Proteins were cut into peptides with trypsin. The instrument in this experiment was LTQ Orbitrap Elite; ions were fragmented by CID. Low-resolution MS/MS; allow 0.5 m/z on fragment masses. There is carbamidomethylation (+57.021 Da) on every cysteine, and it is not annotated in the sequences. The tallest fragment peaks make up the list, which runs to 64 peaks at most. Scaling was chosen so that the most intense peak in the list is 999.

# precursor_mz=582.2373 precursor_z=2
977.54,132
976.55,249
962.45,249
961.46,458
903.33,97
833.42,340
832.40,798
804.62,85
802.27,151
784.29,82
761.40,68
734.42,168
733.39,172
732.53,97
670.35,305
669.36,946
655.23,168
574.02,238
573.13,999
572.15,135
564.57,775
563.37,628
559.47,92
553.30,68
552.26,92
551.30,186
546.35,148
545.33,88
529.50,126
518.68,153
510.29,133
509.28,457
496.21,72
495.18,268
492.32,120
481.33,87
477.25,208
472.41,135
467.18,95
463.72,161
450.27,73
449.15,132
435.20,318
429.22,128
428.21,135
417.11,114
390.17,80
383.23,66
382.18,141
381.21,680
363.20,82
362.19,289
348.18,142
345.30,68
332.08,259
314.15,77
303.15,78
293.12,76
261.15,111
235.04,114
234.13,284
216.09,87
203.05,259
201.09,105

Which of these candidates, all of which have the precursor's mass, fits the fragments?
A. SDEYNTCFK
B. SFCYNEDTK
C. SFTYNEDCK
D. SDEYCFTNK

Answer: D (SDEYCFTNK).

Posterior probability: 99%
Identified fragments:
  203.05 b2
  261.15 y2
  314.15 b3-18
  332.08 b3
  345.30 y3-17
  362.19 y3
  363.20 y3 iso1
  467.18 a4
  477.25 b4-18
  481.33 y7^2+
  495.18 b4
  496.21 b4 iso1
  509.28 y4
  510.29 y4 iso1
  573.13 prec-18^2+
  655.23 b5
  669.36 y5
  670.35 y5 iso1
  784.29 b6-18
  802.27 b6
  832.40 y6
  833.42 y6 iso1
  903.33 b7
  961.46 y7
  962.45 y7 iso1